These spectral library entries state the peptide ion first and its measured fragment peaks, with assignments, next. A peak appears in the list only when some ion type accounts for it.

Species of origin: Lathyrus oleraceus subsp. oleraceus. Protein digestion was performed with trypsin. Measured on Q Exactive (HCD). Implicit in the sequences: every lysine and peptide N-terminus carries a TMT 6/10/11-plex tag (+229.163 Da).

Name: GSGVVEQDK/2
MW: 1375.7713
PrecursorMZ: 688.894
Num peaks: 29
230.170 100 whole tag
244.129 3 SGV internal
259.197 7 a1
287.191 11 b1
346.228 11 a2
359.249 2 y1-NH3
374.223 12 b2
376.276 61 y1
403.250 7 a3
413.234 2 b3-H2O
431.245 30 b3
491.303 8 y2
502.319 36 a4
530.313 46 b4
601.390 6 a5
602.336 4 y3-NH3
619.361 12 y3
629.382 22 b5
679.888 3 parent-H2O^2
748.404 13 y4
758.424 18 b6
830.443 1 y5-NH3
847.473 11 y5
858.488 2 a7
886.481 7 b7
946.544 1 y6
1001.510 17 b8
1003.560 3 y7
1090.599 4 y8
Conf.: 99%

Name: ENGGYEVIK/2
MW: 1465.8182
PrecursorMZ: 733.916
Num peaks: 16
136.076 10 immonium Y
230.170 100 whole tag
331.217 9 a1
359.212 14 b1
376.275 43 y1
473.257 5 b2
489.360 7 y2
587.298 9 b4
588.427 5 y3
717.471 5 y4
722.366 6 a5
725.398 5 parent-NH3^2
750.361 6 b5
851.407 7 a6
879.403 23 b6
978.470 6 b7
Conf.: 99%

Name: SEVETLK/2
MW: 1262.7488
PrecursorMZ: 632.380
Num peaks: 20
230.170 100 whole tag
289.207 7 a1
317.202 10 b1
376.275 36 y1
418.249 14 a2
428.234 3 b2-H2O
446.245 33 b2
489.359 10 y2
517.319 6 a3
545.312 13 b3
590.407 13 y3
646.361 4 a4
674.355 23 b4
719.449 10 y4
747.409 4 a5
757.393 5 b5-H2O
775.403 15 b5
818.517 6 y5
870.476 4 b6-H2O
888.484 4 b6
Conf.: 99%

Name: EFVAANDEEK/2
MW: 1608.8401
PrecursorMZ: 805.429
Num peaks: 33
120.081 10 immonium F
219.149 3 FV-CO internal
230.077 3 ND internal
230.170 100 whole tag
247.144 3 FV internal
301.114 1 AND internal
318.181 2 FVA internal
331.217 32 a1
359.212 65 b1
359.246 1 y1-NH3
376.275 30 y1
478.286 19 a2
505.319 14 y2
506.281 56 b2
577.354 14 a3
605.349 31 b3
616.348 5 y3-H2O
634.360 15 y3
648.391 2 a4
676.386 22 b4
719.427 2 a5
747.424 8 b5
749.387 6 y4
846.402 1 y5-NH3
861.464 3 b6
862.469 3 b6 M+1
863.429 6 y5
934.465 6 y6
976.497 8 b7
1005.504 8 y7
1104.576 2 y8
1234.584 1 b9
1251.647 3 y9
Conf.: 99%

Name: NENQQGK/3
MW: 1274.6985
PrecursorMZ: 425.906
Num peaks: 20
230.170 77 whole tag
272.667 3 y3-NH3^2
316.218 18 a1
344.213 82 b1
376.275 50 y1
433.297 100 y2
445.260 32 a2
455.245 8 b2-H2O
473.255 58 b2
543.348 3 y3-H2O
544.329 18 y3-NH3
559.303 8 a3
561.355 13 y3
569.287 3 b3-H2O
570.271 7 b3-NH3
587.298 29 b3
672.388 3 y4-NH3
687.363 5 a4
698.329 4 b4-NH3
715.355 4 b4
Conf.: 99%